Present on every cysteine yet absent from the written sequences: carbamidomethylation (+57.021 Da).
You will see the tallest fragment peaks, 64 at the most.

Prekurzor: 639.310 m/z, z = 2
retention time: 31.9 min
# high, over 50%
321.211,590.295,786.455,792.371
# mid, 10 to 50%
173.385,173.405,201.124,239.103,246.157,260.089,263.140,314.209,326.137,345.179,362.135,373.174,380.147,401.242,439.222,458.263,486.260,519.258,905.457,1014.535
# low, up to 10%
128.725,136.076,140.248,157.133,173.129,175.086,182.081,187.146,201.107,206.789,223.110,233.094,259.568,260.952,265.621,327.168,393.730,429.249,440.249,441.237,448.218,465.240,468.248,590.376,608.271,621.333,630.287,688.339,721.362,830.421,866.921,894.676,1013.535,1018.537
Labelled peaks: 246.16: y2 | 260.09: b3 | 345.18: a4 | 373.17: b4 | 448.22: y4 | 458.26: a5 | 468.25: b5-H2O | 486.26: b5 | 519.26: y5 | 590.30: y6 | 688.34: b6 | 792.37: y7 | 830.42: b8 | 905.46: y8 | 1018.54: y9
Peptide: SGDLLW[+15.9949]AASDAR
Probability correct: 90%
Alternative assignments: none found
Modified residues: oxidation on W6
Chemical formula: C54H84N16O20
Monoisotopic mass: 1276.6048 Da
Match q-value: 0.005
From protein: Pyruvate dehydrogenase E1 component (aceE, A0A0D8FY29)
Position in protein: 665-676
Protein's organism: Ferrimicrobium acidiphilum
Measured neutral mass: 1276.605 Da

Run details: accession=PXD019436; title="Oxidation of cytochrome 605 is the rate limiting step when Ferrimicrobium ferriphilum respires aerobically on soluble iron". Derived from Ferrimicrobium acidiphilum DSM 19497. The sample: run type: fraction series; strain: DSM 19497; material: cells; fraction: basic reverse phase fraction 07. The enzyme used for digestion was trypsin. The instrument in this experiment was Orbitrap Fusion; ions were fragmented by HCD.